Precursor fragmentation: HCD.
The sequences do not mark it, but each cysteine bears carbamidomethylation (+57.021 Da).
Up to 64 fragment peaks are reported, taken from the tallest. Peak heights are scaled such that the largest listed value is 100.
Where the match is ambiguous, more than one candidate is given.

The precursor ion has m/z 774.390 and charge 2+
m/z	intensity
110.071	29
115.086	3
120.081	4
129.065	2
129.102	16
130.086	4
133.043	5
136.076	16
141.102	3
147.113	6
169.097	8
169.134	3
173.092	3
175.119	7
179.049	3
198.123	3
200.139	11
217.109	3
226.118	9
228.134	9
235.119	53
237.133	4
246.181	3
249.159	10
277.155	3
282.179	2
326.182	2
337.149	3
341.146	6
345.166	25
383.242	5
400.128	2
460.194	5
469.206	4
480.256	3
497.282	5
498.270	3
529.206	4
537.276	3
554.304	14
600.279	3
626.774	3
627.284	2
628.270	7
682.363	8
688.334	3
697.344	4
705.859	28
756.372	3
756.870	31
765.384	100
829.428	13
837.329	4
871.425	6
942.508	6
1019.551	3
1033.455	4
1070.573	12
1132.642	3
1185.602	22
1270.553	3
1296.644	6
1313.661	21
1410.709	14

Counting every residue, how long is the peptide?
It has 14 residues.

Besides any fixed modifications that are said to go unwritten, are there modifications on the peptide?
No, nothing to report.

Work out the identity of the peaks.
110.07 Imm-H
120.08 Imm-F
141.10 PA-28 internal
169.10 PA internal
175.12 y(1)
198.12 PQ-28 internal
217.11 b(2)-18
226.12 PQ internal
235.12 b(2)
326.18 y(3)-17
341.15 PQD internal
345.17 b(3)-18
460.19 b(4)-18
469.21 PQDQ internal
480.26 y(5)-17
497.28 y(5)
537.28 y(6)-17
554.30 y(6)
682.36 y(7)
697.34 y(13)-17(2+)
705.86 y(13)(2+)
765.38 precursor-18(2+)
829.43 y(8)
942.51 y(9)
1070.57 y(10)
1185.60 y(11)
1313.66 y(12)
1410.71 y(13)

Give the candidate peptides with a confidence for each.
HPQDQLFQGPGPAR 0.99